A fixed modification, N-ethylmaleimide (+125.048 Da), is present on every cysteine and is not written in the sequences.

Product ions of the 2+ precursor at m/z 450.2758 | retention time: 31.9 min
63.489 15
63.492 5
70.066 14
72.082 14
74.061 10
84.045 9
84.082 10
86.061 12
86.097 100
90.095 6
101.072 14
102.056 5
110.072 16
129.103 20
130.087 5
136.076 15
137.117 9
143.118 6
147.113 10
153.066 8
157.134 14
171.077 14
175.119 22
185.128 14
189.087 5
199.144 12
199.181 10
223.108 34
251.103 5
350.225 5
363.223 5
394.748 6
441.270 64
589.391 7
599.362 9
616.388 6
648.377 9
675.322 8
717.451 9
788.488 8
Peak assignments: y1+ at 175.12, y5+ at 616.39, b2+ at 171.08, b7++ at 363.22, y5-NH3+ at 599.36, b2-H2O+ at 153.07, a1+ at 86.06, precursor-H2O++ at 441.27, int(AI-CO) at 157.13, int(AI) at 185.13, immonium T at 74.06, immonium L/I at 86.10
Matches:
1. [Acetyl]-AGITAIRR (confidence 25%)
Neutral mass: 898.537 Da

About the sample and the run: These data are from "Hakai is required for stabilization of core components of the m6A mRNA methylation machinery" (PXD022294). Sample origin: Drosophila melanogaster. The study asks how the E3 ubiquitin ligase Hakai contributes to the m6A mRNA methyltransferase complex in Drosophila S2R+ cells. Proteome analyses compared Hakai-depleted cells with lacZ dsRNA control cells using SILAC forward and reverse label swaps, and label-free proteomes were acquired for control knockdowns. Sample details: strain: S2R+; material: cells; silac mix: Hakai knockdown (heavy) vs lacZ control knockdown (light), forward. For digestion, trypsin was used. Spectra were recorded on Q Exactive Plus using HCD fragmentation.